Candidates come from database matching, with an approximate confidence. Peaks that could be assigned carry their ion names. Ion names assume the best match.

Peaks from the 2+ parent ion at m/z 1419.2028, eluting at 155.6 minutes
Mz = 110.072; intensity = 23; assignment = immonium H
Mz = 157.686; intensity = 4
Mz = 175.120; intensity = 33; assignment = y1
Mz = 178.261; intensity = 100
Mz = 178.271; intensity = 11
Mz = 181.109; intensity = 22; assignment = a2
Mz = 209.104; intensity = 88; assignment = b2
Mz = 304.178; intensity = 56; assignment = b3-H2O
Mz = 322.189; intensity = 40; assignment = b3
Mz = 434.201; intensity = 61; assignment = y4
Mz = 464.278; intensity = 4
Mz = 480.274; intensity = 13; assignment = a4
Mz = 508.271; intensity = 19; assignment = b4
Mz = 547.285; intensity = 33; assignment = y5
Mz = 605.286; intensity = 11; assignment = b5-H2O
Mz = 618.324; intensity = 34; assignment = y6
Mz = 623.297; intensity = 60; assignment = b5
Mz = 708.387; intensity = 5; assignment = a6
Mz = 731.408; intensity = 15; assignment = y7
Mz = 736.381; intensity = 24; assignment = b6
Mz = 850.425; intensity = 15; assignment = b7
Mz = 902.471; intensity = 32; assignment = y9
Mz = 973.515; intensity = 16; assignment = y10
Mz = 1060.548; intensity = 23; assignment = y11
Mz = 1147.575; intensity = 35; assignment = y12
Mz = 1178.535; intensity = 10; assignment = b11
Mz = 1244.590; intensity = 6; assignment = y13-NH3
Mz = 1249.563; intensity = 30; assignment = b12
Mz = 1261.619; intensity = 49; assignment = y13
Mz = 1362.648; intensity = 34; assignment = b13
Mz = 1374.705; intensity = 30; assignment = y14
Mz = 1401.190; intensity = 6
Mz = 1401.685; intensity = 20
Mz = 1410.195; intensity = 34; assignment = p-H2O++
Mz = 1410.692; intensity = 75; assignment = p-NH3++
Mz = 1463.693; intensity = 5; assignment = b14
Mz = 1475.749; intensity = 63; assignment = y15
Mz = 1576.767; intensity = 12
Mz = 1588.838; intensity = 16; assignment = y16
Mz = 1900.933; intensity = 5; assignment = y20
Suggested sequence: HALWDLNSD(-h2o)SGAITLNSSAGNLAIGSDR (40%) or HALWDLNSDS(-h2o)GAITLNSSAGNLAIGSDR (35%) or HALWDLNS(-h2o)DSGAITLNSSAGNLAIGSDR (15%)
The peaks do not settle the modification site.

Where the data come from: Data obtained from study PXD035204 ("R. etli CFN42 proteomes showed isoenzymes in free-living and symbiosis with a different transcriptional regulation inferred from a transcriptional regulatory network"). Taxonomy: Rhizobium etli CFN 42. Conditions of this sample: strain: CFN42; material: bacteroids from root nodules; setting: symbiosis with Phaseolus vulgaris; time: 18 days post-inoculation. Digestion of the proteins employed trypsin. Acquisition details: instrument LTQ, fragmentation HCD.